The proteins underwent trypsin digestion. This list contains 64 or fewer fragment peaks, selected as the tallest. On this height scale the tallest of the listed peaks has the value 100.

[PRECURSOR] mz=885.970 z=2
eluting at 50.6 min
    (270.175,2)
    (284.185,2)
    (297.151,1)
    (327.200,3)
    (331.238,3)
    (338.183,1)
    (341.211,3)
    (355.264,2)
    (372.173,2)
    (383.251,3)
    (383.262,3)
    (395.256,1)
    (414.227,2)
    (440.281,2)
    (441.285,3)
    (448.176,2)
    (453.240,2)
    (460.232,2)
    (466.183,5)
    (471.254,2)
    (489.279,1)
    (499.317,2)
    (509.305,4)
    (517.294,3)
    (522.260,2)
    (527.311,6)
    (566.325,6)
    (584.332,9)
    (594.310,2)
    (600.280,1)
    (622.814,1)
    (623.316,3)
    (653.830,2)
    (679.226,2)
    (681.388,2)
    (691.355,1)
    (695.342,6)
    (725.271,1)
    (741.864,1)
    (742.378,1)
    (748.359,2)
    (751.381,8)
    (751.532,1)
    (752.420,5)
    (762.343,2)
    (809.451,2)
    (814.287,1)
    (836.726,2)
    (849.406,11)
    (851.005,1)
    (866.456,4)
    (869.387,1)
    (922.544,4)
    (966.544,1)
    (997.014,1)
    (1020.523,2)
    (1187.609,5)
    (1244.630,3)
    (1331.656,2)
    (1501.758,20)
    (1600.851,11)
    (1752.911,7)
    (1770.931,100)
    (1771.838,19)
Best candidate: none found
Neutral mass: 1769.925 Da